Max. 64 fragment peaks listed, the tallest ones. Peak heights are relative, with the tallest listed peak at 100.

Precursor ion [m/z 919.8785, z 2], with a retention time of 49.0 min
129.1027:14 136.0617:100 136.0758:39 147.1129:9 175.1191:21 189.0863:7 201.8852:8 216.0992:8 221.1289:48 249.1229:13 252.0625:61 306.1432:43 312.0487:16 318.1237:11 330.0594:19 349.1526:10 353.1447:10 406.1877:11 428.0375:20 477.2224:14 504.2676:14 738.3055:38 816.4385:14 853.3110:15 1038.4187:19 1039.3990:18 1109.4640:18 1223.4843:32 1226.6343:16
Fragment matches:
ion	m/z
y1	175.1191
y3	406.1877
y4	477.2224
y6	738.3055
y9	1038.4187
y10	1109.4640
y11	1223.4843
b2	249.1229
b3	306.1432
y2-NH3	318.1237
a2	221.1289
int. YNA	349.1526
imm Y	136.0758
Best match: TFGFYNAGQDC[+57.0215]TAAC[+57.0215]R (0.90)
Modifications: carbamidomethylation on C11 and carbamidomethylation on C15; Mass error: -4.8 ppm; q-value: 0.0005; Observed mass: 1837.742 Da

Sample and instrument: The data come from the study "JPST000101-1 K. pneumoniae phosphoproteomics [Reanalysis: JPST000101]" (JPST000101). Source species: Klebsiella pneumoniae. Recorded for this sample: extract: phosphopeptide enrichment. The digest was prepared with trypsin. The experiment used TripleTOF 5600 as its mass spectrometer.